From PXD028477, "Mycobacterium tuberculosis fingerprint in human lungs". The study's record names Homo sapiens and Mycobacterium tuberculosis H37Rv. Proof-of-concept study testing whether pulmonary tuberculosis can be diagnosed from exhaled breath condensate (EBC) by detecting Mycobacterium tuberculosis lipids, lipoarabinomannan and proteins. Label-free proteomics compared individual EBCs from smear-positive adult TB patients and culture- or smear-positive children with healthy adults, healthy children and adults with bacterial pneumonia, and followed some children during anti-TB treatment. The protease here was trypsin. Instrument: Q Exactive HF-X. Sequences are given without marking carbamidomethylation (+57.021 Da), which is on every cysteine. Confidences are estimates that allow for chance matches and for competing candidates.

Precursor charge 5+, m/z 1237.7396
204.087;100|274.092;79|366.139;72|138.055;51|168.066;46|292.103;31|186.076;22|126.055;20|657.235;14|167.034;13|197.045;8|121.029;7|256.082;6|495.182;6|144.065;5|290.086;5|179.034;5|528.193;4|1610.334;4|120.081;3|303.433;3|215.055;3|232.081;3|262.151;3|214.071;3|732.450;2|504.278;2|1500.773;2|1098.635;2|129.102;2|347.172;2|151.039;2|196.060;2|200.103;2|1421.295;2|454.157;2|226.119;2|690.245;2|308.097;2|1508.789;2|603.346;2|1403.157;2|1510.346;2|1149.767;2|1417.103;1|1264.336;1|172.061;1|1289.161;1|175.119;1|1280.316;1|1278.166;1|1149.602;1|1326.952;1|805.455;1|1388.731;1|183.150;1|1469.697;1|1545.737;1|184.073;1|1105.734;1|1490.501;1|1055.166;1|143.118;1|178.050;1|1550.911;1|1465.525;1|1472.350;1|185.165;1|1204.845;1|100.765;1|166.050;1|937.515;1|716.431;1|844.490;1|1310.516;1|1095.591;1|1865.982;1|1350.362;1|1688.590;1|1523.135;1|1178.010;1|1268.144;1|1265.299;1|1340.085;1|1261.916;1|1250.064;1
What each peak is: {"204.087": "HexNAc oxonium", "274.092": "NeuAc-H2O oxonium", "366.139": "HexHexNAc oxonium", "138.055": "HexNAc fragment oxonium", "168.066": "HexNAc-2H2O oxonium", "292.103": "NeuAc oxonium", "186.076": "HexNAc-H2O oxonium", "657.235": "HexHexNAcNeuAc oxonium", "144.065": "HexNAc fragment oxonium", "290.086": "NeuGc-H2O oxonium", "528.193": "Hex2HexNAc oxonium", "1610.334": "Y1(2+)", "120.081": "imm. F", "262.151": "y2", "504.278": "y4", "308.097": "NeuGc oxonium", "1508.789": "Y0(2+)", "603.346": "y5", "175.119": "y1", "805.455": "b8", "716.431": "y6", "844.490": "y7"}
Putative IDs:
#1 VVHAVEVALATFNAESN[Glycan:HexNAc5Hex6NeuAc3NeuGc1]GSYLQLVEISR 0.90
Elemental formula: C254H407N45O131
Calculated monoisotopic mass: 6183.6569 Da
Backbone bonds with an ion: 7 of 27
From protein: Alpha-2-HS-glycoprotein (AHSG, P12763)
Species: Bos taurus
Observed mass: 6183.662 Da